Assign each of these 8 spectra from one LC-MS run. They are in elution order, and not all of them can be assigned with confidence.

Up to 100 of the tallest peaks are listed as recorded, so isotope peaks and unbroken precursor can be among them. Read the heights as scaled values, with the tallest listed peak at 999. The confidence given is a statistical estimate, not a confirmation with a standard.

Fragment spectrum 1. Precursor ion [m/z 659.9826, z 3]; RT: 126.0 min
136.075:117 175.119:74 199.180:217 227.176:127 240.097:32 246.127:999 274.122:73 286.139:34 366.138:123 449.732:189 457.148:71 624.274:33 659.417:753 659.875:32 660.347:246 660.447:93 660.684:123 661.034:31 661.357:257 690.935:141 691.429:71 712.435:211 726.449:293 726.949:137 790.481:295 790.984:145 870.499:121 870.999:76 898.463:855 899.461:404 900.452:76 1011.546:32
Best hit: C[Carbamidomethyl]LGGSAAGEYLPGHTSMIR picked at isotope +1
Certainty: toss-up, 60%
Fragment matches:
mz,ion
136.075,immonium Y
175.119,y1
246.127,a2
274.122,b2
449.732,y8^2
898.463,y8
899.461,y8+i
900.452,y18-NH3^2
1011.546,y9

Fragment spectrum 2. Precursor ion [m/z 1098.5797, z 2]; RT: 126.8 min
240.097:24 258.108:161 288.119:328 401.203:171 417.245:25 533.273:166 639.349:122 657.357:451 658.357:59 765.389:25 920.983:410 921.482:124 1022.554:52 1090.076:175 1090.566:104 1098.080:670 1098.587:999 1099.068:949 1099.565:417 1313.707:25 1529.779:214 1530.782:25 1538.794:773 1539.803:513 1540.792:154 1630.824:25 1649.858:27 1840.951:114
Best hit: SEAIKQPAGPEGIIQMQGVNK picked at isotope +1
Certainty: very likely, 90%
Fragment matches:
mz,ion
288.119,b3
401.203,b4
417.245,y4
639.349,b6-H2O
657.357,b6
658.357,b6+i
1098.080,prec^2
1098.587,prec^2+i
1538.794,y15
1539.803,y15+i

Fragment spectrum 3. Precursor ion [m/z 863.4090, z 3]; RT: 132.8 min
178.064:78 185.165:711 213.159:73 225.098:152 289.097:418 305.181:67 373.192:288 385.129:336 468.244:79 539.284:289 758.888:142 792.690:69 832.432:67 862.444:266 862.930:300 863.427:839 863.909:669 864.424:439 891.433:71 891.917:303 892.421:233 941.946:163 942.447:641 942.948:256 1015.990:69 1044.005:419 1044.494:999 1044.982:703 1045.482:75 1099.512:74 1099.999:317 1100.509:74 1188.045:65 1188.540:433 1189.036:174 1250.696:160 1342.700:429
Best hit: VIC[Carbamidomethyl]QGFTGSQGTFHSEQ[Deamidated]AIAYGTK
Certainty: toss-up, 45%
Alternative assignments: VIC[Carbamidomethyl]QGFTGSQ[Deamidated]GTFHSEQAIAYGTK [long shot, 35%]
Same sequence; the site is what is uncertain.
Fragment matches for the first candidate:
mz,ion
185.165,a2
213.159,b2
225.098,internal-HS
289.097,internal-C[Carbamidomethyl]Q
305.181,y3
373.192,b3
468.244,y4
539.284,y5
792.690,y22^3
891.917,y17^2
892.421,y17^2+i
942.447,y18^2
942.948,y18^2+i
1015.990,y19^2
1044.494,y20^2
1099.512,y21-H2O^2
1099.999,y21-NH3^2
1100.509,y21-NH3^2+i
1188.540,y22^2
1189.036,y22^2+i

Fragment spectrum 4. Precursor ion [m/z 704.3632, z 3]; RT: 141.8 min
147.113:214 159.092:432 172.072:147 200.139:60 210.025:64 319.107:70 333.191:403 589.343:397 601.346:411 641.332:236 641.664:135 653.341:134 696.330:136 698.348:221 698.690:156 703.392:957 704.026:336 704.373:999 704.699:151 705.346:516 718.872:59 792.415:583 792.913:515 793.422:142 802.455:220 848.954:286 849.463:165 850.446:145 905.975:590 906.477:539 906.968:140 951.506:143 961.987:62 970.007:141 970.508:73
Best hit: GNQNLFVRKDEIEYAWK picked at isotope +1
Certainty: near certain, 99%
Fragment matches:
mz,ion
147.113,y1
159.092,immonium W
172.072,b2
333.191,y2
696.330,y5
698.348,prec-NH3^3
704.026,prec^3
718.872,y11^2
792.415,y12^2
792.913,y12^2+i
848.954,y13^2
849.463,y13^2+i
905.975,y14^2
906.477,y14^2+i
970.007,y15^2
970.508,y15^2+i

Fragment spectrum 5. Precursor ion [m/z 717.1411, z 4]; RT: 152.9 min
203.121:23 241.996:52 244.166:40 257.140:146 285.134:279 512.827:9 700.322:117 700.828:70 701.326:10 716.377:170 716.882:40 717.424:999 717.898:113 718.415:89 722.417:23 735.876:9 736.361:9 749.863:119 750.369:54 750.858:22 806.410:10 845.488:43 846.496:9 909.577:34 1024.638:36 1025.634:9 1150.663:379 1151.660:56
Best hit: MVKGEKPDVDADNVIQTPVELITKKP picked at isotope +1
Certainty: toss-up, 60%
Fragment matches:
mz,ion
203.121,a2
244.166,y2
512.827,y9^2
700.322,b13^2
700.828,b13^2+i
701.326,b13^2+2i
749.863,b14^2
750.369,b14^2+i
806.410,b15^2
909.577,y8-H2O
1024.638,y9
1025.634,y9+i

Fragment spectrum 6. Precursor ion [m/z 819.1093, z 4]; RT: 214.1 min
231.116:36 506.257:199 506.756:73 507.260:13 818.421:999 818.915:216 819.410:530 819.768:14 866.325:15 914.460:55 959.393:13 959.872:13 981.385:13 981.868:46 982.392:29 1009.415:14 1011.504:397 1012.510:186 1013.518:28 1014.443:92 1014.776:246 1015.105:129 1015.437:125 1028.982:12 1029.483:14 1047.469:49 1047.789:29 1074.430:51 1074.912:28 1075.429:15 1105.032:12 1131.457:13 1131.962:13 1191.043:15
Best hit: MVDDMN[Deamidated]WDHASVREC[Carbamidomethyl]DWLPGC[Carbamidomethyl]FYLVR picked at isotope +1
Certainty: toss-up, 60%
Alternative assignments: MVDDMNWDHASVREC[Carbamidomethyl]DWLPGC[Carbamidomethyl]FYLVR picked at isotope +2 [long shot, 30%]
The 1 Da shift has two readings: isotope or deamidation.
Fragment matches for the first candidate:
mz,ion
231.116,b2
506.257,y8^2
506.756,y8^2+i
507.260,y8^2+2i
914.460,y7
981.868,b16^2
1011.504,y8
1012.510,y8+i
1013.518,y8+2i
1014.776,y24^3
1015.105,y24^3+i
1015.437,y24^3+2i
1028.982,y16^2
1029.483,y16^2+i
1047.789,y25^3
1074.912,b17^2
1131.457,b18^2
1131.962,b18^2+i

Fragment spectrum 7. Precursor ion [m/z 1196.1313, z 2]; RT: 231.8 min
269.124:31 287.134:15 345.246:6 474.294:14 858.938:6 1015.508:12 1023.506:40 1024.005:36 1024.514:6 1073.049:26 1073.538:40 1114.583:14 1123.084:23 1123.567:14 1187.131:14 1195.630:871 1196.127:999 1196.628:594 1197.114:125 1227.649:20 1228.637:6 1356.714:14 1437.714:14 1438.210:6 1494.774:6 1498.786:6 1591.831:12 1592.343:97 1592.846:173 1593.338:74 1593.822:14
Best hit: AKRAEC[Carbamidomethyl]WIVLEAAFAAEEVVK picked at isotope +1
Certainty: very likely, 90%
Fragment matches:
mz,ion
345.246,y3
474.294,y4
858.938,b15^2
1015.508,b8
1023.506,b18^2
1024.005,b18^2+i
1024.514,b18^2+2i
1073.049,b19^2
1114.583,b9
1187.131,prec-NH3^2
1195.630,prec^2
1196.127,prec^2+i
1196.628,prec^2+2i
1227.649,b10
1356.714,b11
1498.786,b13

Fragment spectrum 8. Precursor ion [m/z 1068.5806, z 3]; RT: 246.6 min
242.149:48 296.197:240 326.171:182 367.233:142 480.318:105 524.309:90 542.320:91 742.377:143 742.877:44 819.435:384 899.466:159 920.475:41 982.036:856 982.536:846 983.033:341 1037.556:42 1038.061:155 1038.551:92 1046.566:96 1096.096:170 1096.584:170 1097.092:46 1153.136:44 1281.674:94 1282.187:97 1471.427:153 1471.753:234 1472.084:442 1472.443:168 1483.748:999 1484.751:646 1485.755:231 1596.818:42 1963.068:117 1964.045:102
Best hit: ITVVEVEEIVEPGVLLPSEIHTPGIYVDR picked at isotope +1
Certainty: very likely, 90%
Fragment matches:
mz,ion
296.197,b3-H2O
326.171,internal-VEP
367.233,internal-PGVL
480.318,internal-PGVLL
524.309,b5-H2O
542.320,b5
742.377,y13^2
742.877,y13^2+i
819.435,y7
899.466,b8
920.475,y8
982.036,y18^2
982.536,y18^2+i
983.033,y18^2+2i
1037.556,y19-H2O^2
1038.061,y19-NH3^2
1046.566,y19^2
1096.096,y20^2
1281.674,y23^2
1282.187,y23^2+i
1483.748,y13
1484.751,y13+i
1485.755,y13+2i
1596.818,y14
1963.068,y18

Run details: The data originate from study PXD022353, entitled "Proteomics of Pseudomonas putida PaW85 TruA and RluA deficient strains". The specimen is from Pseudomonas putida KT2440. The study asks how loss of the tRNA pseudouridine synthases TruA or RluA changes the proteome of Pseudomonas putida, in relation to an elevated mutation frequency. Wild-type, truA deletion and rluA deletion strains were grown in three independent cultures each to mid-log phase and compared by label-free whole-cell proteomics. Experimental condition: strain: PaW85 (KT2440 isogenic); material: whole cells; genotype: truA deletion; medium: M9 glucose + casamino acids; time: mid-log phase. Enzyme used for proteolysis: trypsin. Measurements were performed with LTQ Orbitrap XL as the instrument.